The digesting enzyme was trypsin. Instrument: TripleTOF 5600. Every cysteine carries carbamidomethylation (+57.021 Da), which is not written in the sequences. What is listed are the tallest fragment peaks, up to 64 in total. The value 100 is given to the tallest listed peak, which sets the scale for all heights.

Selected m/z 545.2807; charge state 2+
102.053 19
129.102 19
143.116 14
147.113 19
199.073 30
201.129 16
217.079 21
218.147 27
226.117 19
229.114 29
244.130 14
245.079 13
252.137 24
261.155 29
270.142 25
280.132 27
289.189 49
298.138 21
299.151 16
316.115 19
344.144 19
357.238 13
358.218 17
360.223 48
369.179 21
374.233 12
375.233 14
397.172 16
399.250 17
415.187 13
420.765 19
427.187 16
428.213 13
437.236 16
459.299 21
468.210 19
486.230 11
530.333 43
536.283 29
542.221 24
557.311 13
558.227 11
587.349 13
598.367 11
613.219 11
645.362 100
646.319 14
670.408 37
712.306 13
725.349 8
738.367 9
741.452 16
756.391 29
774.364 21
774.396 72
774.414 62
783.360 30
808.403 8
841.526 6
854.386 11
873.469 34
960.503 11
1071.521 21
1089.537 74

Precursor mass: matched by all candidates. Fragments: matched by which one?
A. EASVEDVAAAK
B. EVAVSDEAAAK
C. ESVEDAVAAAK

Option: C; peptide: ESVEDAVAAAK.

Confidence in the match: good
Fragment assignments: 102.053 a1, 129.102 y1-H2O, 147.113 y1, 199.073 b2-H2O, 217.079 b2, 218.147 y2, 245.079 ED internal, 289.189 y3, 298.138 b3-H2O, 316.115 EDA internal, 344.144 VED internal, 360.223 y4, 427.187 b4-H2O, 437.236 y9++, 459.299 y5, 530.333 y6, 645.362 y7, 712.306 b7-H2O, 756.391 y8-H2O, 774.396 y8, 783.360 b8-H2O, 854.386 b9-H2O, 873.469 y9, 960.503 y10